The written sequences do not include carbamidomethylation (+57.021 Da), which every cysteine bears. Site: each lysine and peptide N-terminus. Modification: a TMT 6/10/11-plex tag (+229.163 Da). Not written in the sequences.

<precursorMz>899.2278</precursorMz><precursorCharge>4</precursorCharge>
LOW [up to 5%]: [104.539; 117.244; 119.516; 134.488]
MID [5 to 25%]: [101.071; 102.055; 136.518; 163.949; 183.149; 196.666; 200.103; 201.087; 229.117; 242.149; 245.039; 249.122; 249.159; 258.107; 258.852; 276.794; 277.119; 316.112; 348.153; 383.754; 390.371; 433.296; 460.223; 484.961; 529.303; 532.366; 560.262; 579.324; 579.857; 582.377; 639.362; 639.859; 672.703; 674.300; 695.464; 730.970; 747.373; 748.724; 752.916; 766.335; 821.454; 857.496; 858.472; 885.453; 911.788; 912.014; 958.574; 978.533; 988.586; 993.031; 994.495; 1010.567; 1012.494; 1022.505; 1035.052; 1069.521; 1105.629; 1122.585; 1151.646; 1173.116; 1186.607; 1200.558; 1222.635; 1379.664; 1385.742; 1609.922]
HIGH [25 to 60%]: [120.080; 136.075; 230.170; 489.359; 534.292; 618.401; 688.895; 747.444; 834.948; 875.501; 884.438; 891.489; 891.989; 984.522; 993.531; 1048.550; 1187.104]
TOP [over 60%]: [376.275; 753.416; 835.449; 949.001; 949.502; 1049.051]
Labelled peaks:
m/z 376.275: y1 +K
m/z 489.359: y2 +L
m/z 618.401: y3 +E
m/z 747.444: y4 +E
m/z 875.501: y5 +Q
m/z 988.586: y6 +L
m/z 1151.646: y7 +Y
m/z 460.223: b2 +DD
m/z 534.292: b5++ +SYK
m/z 639.362: b7++ +PI
m/z 688.895: b8++ +V
m/z 753.416: b9++ +E
m/z 834.948: b10++ +Y
m/z 891.489: b11++ +I
m/z 949.001: b12++ +D
m/z 984.522: b13++ +A
m/z 1048.550: b14++ +Q
m/z 1186.607: b16++ +FE
m/z 857.496: y5-H2O
m/z 858.472: y5-NH3
m/z 200.103: int(AQ)
m/z 201.087: int(EA)
m/z 229.117: int(VE)
m/z 242.149: int(LQ)
m/z 249.122: int(FE-CO)
m/z 258.107: int(QE)
m/z 277.119: int(FE)
m/z 348.153: int(FEA)
m/z 101.071: Q immonium
m/z 102.055: E immonium
m/z 120.080: F immonium
m/z 136.075: Y immonium
m/z 230.170: whole tag
m/z 835.449: b10++ 13C
m/z 891.989: b11++ 13C
m/z 949.502: b12++ 13C
m/z 1049.051: b14++ 13C
m/z 1187.104: b16++ 13C
Sequences that fit:
* DDSYKPIVEYIDAQFEAYLQEELK [99%]
Molecular formula: C157[13C]12H256N31[15N]3O51
Precursor error: +0.7 ppm
Bond coverage: 18 of 23
Protein match: Septin 11 (SEPTIN11, A0ABI8A0Q8)
Organism: Felis catus
Neutral mass: 3592.882 Da
Order not fixed by the main ion series: D1-D2, S3-K5, P6-I7, F15-E16

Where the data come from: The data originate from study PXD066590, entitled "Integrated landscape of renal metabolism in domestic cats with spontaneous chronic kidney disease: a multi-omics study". organism=Felis catus. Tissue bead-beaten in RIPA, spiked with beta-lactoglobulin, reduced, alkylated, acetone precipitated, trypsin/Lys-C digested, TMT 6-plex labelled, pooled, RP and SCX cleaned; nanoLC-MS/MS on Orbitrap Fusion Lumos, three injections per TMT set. The digesting enzyme was trypsin. Note that the instrument was Orbitrap Fusion Lumos.